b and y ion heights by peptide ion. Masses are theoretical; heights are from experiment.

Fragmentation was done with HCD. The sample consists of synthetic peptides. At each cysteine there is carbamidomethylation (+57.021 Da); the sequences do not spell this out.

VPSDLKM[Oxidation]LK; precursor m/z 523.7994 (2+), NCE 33
• 147.1128, 0.17 (y(1)+)
• 197.1284, 0.05 (b(2)+)
• 260.1969, 0.05 (y(2)+)
• 324.7093, 0.02 (y(5)++)
• 382.2227, 0.03 (y(6)++)
• 399.1874, 0.02 (b(4)+)
• 407.2323, 0.07 (y(3)+)
• 425.7388, 0.08 (y(7)++)
• 474.2652, 1.00 (y(8)++)
• 535.3272, 0.06 (y(4)+)
• 640.3665, 0.02 (b(6)+)
• 648.4113, 0.08 (y(5)+)
• 763.4382, 0.10 (y(6)+)
• 850.4703, 0.32 (y(7)+)
• 900.4859, 0.01 (b(8)+)
• 947.5230, 0.11 (y(8)+)

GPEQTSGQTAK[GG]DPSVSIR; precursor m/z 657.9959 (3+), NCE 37
• 155.0815, 0.13 (b(2)+)
• 175.1190, 0.07 (y(1)+)
• 284.1241, 0.08 (b(3)+)
• 288.2030, 0.01 (y(2)+)
• 329.6978, 0.04 (y(6)++)
• 375.2350, 0.08 (y(3)+)
• 412.1827, 0.03 (b(4)+)
• 474.3035, 0.04 (y(4)+)
• 513.2303, 0.01 (b(5)+)
• 561.3355, 0.09 (y(5)+)
• 657.2839, 0.01 (b(7)+)
• 658.3882, 1.00 (y(6)+)
• 773.4152, 0.17 (y(7)+)
• 1015.5531, 0.10 (y(8)+)
• 1086.5902, 0.07 (y(9)+)
• 1187.6378, 0.07 (y(10)+)
• 1372.7179, 0.01 (y(12)+)
• 1459.7500, 0.01 (y(13)+)

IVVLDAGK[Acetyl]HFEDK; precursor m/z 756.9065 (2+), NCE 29
• 147.1128, 0.09 (y(1)+)
• 213.1598, 1.00 (b(2)+)
• 262.1397, 0.14 (y(2)+)
• 312.2282, 0.46 (b(3)+)
• 391.1823, 0.05 (y(3)+)
• 425.3122, 0.03 (b(4)+)
• 487.2405, 0.04 (y(8)++)
• 538.2507, 0.12 (y(4)+)
• 540.3392, 0.05 (b(5)+)
• 544.7540, 0.08 (y(9)++)
• 601.2960, 0.23 (y(10)++)
• 626.3402, 0.01 (b(11)++)
• 650.8303, 0.45 (y(11)++)
• 675.3097, 0.18 (y(5)+)
• 700.3644, 0.10 (y(12)++)
• 845.4152, 0.04 (y(6)+)
• 902.4366, 0.27 (y(7)+)
• 973.4738, 0.31 (y(8)+)
• 975.5622, 0.05 (b(9)+)
• 1088.5007, 0.54 (y(9)+)
• 1122.6306, 0.02 (b(10)+)
• 1201.5848, 0.42 (y(10)+)
• 1251.6732, 0.06 (b(11)+)
• 1300.6532, 0.34 (y(11)+)
• 1366.7002, 0.03 (b(12)+)

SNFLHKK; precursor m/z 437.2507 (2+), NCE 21
• 147.1128, 0.46 (y(1)+)
• 202.0822, 0.93 (b(2)+)
• 275.2078, 0.30 (y(2)+)
• 336.7132, 0.18 (y(5)++)
• 349.1506, 0.36 (b(3)+)
• 393.7347, 0.29 (y(6)++)
• 412.2667, 0.39 (y(3)+)
• 462.2347, 0.08 (b(4)+)
• 525.3508, 0.55 (y(4)+)
• 599.2936, 0.28 (b(5)+)
• 672.4191, 1.00 (y(5)+)
• 727.3886, 0.42 (b(6)+)
• 786.4621, 0.03 (y(6)+)

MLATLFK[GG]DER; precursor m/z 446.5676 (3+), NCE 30
• 175.1190, 0.18 (y(1)+)
• 245.1318, 0.29 (b(2)+)
• 304.1616, 0.78 (y(2)+)
• 316.1689, 0.08 (b(3)+)
• 331.1668, 0.03 (y(4)++)
• 404.7010, 0.27 (y(5)++)
• 417.2166, 0.07 (b(4)+)
• 419.1885, 0.51 (y(3)+)
• 461.2431, 0.24 (y(6)++)
• 511.7669, 0.12 (y(7)++)
• 547.2855, 0.16 (y(8)++)
• 603.8275, 0.03 (y(9)++)
• 661.3264, 0.62 (y(4)+)
• 677.3691, 0.03 (b(6)+)
• 808.3948, 1.00 (y(5)+)
• 921.4789, 0.42 (y(6)+)
• 1022.5266, 0.19 (y(7)+)
• 1093.5636, 0.05 (y(8)+)

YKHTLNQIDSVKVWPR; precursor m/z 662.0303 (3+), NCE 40
• 175.1190, 0.47 (y(1)+)
• 272.1717, 0.68 (y(2)+)
• 292.1656, 0.17 (b(2)+)
• 343.2108, 0.13 (y(5)++)
• 379.2032, 0.05 (b(6)++)
• 429.2245, 0.07 (b(3)+)
• 436.2610, 0.06 (y(7)++)
• 443.2325, 0.05 (b(7)++)
• 458.2510, 0.77 (y(3)+)
• 493.7745, 0.05 (y(8)++)
• 530.2722, 0.05 (b(4)+)
• 550.3166, 0.05 (y(9)++)
• 557.3195, 1.00 (y(4)+)
• 643.3562, 0.08 (b(5)+)
• 671.3673, 0.07 (y(11)++)
• 685.4144, 0.75 (y(5)+)
• 727.9094, 0.02 (y(12)++)
• 757.3992, 0.06 (b(6)+)
• 784.4828, 0.18 (y(6)+)
• 846.9626, 0.03 (y(14)++)
• 871.5148, 0.58 (y(7)+)
• 885.4577, 0.06 (b(7)+)
• 986.5418, 0.78 (y(8)+)
• 1099.6259, 0.24 (y(9)+)
• 1227.6844, 0.09 (y(10)+)
• 1341.7274, 0.11 (y(11)+)
• 1454.8114, 0.08 (y(12)+)
• 1555.8591, 0.03 (y(13)+)

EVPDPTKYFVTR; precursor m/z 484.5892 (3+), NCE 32
• 175.1190, 0.11 (y(1)+)
• 229.1183, 0.06 (b(2)+)
• 276.1666, 0.07 (y(2)+)
• 375.2350, 0.17 (y(3)+)
• 407.2345, 0.08 (y(6)++)
• 457.7584, 0.08 (y(7)++)
• 506.2847, 1.00 (y(8)++)
• 522.3035, 0.30 (y(4)+)
• 563.7982, 0.22 (y(9)++)
• 612.3246, 0.26 (y(10)++)
• 685.3668, 0.48 (y(5)+)
• 813.4617, 0.22 (y(6)+)
• 914.5094, 0.17 (y(7)+)
• 1011.5622, 0.23 (y(8)+)
• 1126.5891, 0.02 (y(9)+)

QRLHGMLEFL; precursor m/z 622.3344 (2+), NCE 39
• 132.1019, 0.13 (y(1)+)
• 279.1703, 0.23 (y(2)+)
• 285.1670, 0.10 (b(2)+)
• 296.6693, 1.00 (b(5)++)
• 362.1896, 0.51 (b(6)++)
• 398.2510, 0.05 (b(3)+)
• 418.7316, 0.20 (b(7)++)
• 483.2529, 0.16 (b(8)++)
• 535.3099, 0.16 (b(4)+)
• 592.3314, 0.37 (b(5)+)
• 723.3719, 0.48 (b(6)+)
• 836.4559, 0.14 (b(7)+)
• 965.4985, 0.34 (b(8)+)
• 1112.5670, 0.01 (b(9)+)

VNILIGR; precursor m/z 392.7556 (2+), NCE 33
• 175.1190, 0.36 (y(1)+)
• 214.1186, 0.68 (b(2)+)
• 232.1404, 0.21 (y(2)+)
• 327.2027, 0.08 (b(3)+)
• 345.2245, 0.72 (y(3)+)
• 458.3085, 1.00 (y(4)+)
• 571.3926, 0.77 (y(5)+)
• 685.4355, 0.52 (y(6)+)

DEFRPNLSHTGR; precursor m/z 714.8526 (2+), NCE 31
• 175.1190, 0.12 (y(1)+)
• 245.0768, 0.12 (b(2)+)
• 441.2330, 0.12 (y(8)++)
• 548.2463, 0.19 (b(4)+)
• 592.8178, 1.00 (y(10)++)
• 657.3391, 0.81 (y(11)++)
• 881.4588, 0.56 (y(8)+)

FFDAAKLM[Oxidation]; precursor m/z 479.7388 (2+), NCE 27
• 279.1373, 0.05 (y(2)+)
• 295.1441, 0.16 (b(2)+)
• 406.2046, 0.03 (y(7)++)
• 407.2323, 0.11 (y(3)+)
• 410.1711, 0.10 (b(3)+)
• 478.2694, 0.15 (y(4)+)
• 549.3065, 0.23 (y(5)+)
• 664.3334, 1.00 (y(6)+)
• 811.4019, 0.20 (y(7)+)

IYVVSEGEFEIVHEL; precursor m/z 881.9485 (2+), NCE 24
• 132.1019, 0.01 (y(1)+)
• 261.1445, 0.03 (y(2)+)
• 277.1547, 0.84 (b(2)+)
• 376.2231, 0.79 (b(3)+)
• 398.2034, 0.27 (y(3)+)
• 475.2915, 0.19 (b(4)+)
• 497.2718, 0.15 (y(4)+)
• 562.3235, 0.06 (b(5)+)
• 601.2904, 0.02 (y(10)++)
• 610.3559, 0.16 (y(5)+)
• 644.8064, 0.05 (y(11)++)
• 691.3661, 0.08 (b(6)+)
• 694.3406, 0.07 (y(12)++)
• 739.3985, 0.14 (y(6)+)
• 743.8748, 0.16 (y(13)++)
• 748.3876, 0.03 (b(7)+)
• 751.8799, 0.02 (b(13)++)
• 816.4012, 0.09 (b(14)++)
• 825.4065, 0.07 (y(14)++)
• 877.4302, 0.06 (b(8)+)
• 886.4669, 0.19 (y(7)+)
• 1015.5095, 0.09 (y(8)+)
• 1024.4985, 0.04 (b(9)+)
• 1072.5310, 0.54 (y(9)+)
• 1153.5411, 0.07 (b(10)+)
• 1201.5735, 0.26 (y(10)+)
• 1266.6252, 0.04 (b(11)+)
• 1288.6056, 1.00 (y(11)+)
• 1365.6936, 0.04 (b(12)+)
• 1387.6740, 0.51 (y(12)+)
• 1486.7424, 0.29 (y(13)+)

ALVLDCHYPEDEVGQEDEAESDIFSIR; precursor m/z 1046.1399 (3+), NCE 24
• 175.1190, 0.27 (y(1)+)
• 185.1284, 0.33 (b(2)+)
• 284.1969, 0.40 (b(3)+)
• 288.2030, 0.16 (y(2)+)
• 375.2350, 0.69 (y(3)+)
• 397.2809, 0.11 (b(4)+)
• 512.3079, 0.04 (b(5)+)
• 522.3035, 0.62 (y(4)+)
• 635.3875, 0.29 (y(5)+)
• 657.2952, 0.11 (b(11)++)
• 721.8165, 0.67 (b(12)++)
• 750.4145, 0.33 (y(6)+)
• 769.8521, 0.04 (y(13)++)
• 771.3506, 0.20 (b(13)++)
• 798.3629, 0.24 (y(14)++)
• 799.8614, 0.11 (b(14)++)
• 809.3975, 0.13 (b(7)+)
• 837.4465, 0.91 (y(7)+)
• 847.8970, 0.16 (y(15)++)
• 863.8907, 0.18 (b(15)++)
• 928.4120, 0.27 (b(16)++)
• 966.4891, 0.89 (y(8)+)
• 972.4608, 0.42 (b(8)+)
• 985.9255, 0.11 (b(17)++)
• 1034.4531, 0.04 (y(18)++)
• 1037.5262, 1.00 (y(9)+)
• 1050.4468, 0.16 (b(18)++)
• 1082.9795, 0.11 (y(19)++)
• 1150.4866, 0.11 (b(20)++)
• 1166.5688, 0.33 (y(10)+)
• 1198.5562, 0.16 (b(10)+)
• 1251.5161, 0.04 (b(22)++)
• 1281.5957, 0.82 (y(11)+)
• 1313.5830, 0.24 (b(11)+)
• 1370.5693, 0.04 (y(23)++)
• 1410.6383, 0.53 (y(12)+)
• 1427.1115, 0.04 (y(24)++)
• 1442.6256, 0.44 (b(12)+)
• 1538.6969, 0.04 (y(13)+)
• 1541.6941, 0.60 (b(13)+)
• 1595.7184, 0.38 (y(14)+)
• 1598.7156, 0.20 (b(14)+)
• 1726.7742, 0.04 (b(15)+)